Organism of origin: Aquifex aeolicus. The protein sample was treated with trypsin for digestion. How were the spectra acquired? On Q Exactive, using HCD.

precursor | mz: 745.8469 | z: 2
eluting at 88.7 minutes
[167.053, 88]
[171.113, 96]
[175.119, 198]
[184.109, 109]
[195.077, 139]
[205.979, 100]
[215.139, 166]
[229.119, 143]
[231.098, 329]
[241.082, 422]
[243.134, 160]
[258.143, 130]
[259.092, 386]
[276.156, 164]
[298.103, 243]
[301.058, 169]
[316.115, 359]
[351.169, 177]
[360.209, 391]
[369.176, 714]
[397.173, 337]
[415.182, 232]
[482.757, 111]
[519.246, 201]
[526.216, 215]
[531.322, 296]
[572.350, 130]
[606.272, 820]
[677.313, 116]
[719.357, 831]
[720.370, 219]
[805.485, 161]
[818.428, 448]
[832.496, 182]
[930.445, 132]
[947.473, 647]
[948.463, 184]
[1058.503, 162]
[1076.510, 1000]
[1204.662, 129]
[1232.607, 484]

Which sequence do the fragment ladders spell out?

A precursor at m/z 745.8469 with charge 2+ means a neutral mass of 1489.679 Da.

y ladder, read from the C-terminal end, beginning with water plus a proton (19.018):
y2 276.156: +257.138 = a mass that would fit E + K, or R + T
y4 519.246: +243.090 = a mass that would fit D + Q, or E + N, or G + W
y5 606.272: +87.026 = S
y6 719.357: +113.085 = L/I
y7 818.428: +99.071 = V
y8 947.473: +129.045 = E
y9 1076.510: +129.037 = E
y? 1232.607: +156.097 = a mass that would fit R, or G + V
Gap between the last y ion and the whole peptide (MH+): 258.08 = maybe E + E

b ladder, read from the N-terminal end, beginning with a proton (1.007):
b2 259.092: +258.085 = maybe E + E
b3 316.115: +57.023 = G
b4 415.182: +99.067 = V

Result: <258.085>GVEEVLS<243.090><257.138>, incomplete where a mass is shown. L = Leu or Ile.

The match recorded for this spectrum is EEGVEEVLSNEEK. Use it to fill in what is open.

The gap of 258.085 is EE, calculated 258.085.
The gap of 243.090 is NE, calculated 243.086.
The gap of 257.138 is EK, calculated 257.138.
Total: 1489.678 Da calculated, 1489.679 Da from the precursor.

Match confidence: almost certain
Matched peaks:
- 229.119: internal-VE
- 231.098: a2
- 241.082: b2-18
- 258.143: y2-18
- 259.092: b2
- 276.156: y2
- 298.103: b3-18
- 316.115: b3
- 397.173: b4-18
- 415.182: b4
- 519.246: y4
- 526.216: b5-18
- 606.272: y5
- 719.357: y6
- 818.428: y7
- 930.445: y8-17
- 947.473: y8
- 1058.503: y9-18
- 1076.510: y9
- 1232.607: y11